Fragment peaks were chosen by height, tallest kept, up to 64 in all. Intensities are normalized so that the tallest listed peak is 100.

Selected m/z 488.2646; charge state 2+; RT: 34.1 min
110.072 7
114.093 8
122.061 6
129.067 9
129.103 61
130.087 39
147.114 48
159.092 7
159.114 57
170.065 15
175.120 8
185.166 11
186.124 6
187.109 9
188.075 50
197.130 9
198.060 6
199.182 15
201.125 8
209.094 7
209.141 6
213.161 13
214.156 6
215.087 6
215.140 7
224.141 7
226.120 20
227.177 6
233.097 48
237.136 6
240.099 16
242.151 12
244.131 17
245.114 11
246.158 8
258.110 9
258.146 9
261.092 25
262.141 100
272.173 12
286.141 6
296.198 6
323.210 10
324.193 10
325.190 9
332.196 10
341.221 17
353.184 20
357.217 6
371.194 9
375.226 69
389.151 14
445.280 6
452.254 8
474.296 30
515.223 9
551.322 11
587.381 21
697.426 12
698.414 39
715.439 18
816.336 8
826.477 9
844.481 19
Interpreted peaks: 147.114 -> y1, 262.141 -> y2, 375.226 -> y3, 474.296 -> y4, 587.381 -> y5, 715.439 -> y6, 844.481 -> y7, 261.092 -> b2, 389.151 -> b3, 129.103 -> y1-H2O, 130.087 -> y1-NH3, 244.131 -> y2-H2O, 245.114 -> y2-NH3, 357.217 -> y3-H2O, 697.426 -> y6-H2O, 698.414 -> y6-NH3, 826.477 -> y7-H2O, 233.097 -> a2, 185.166 -> internal LV-CO, 213.161 -> internal LV, 214.156 -> internal QL-CO, 240.099 -> internal EQ-H2O, 242.151 -> internal QL, 258.110 -> internal EQ, 341.221 -> internal QLV, 353.184 -> internal EQL-H2O, 371.194 -> internal EQL
Top hit: MEQLVLDK
Certainty: 0.99
Lower-ranked matches: none found
Formula: C42H74N10O14S
Precursor error: +4.1 ppm
Explained intensity: 63%
Bonds covered: 7 of 7
Protein match: Synapse-associated protein 1 (SYAP1, Q96A49)
Position in protein: 294-301
Protein's organism: Homo sapiens
Residues the ladder does not order: none

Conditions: Species of origin: Homo sapiens. Ion dissociation was performed by HCD.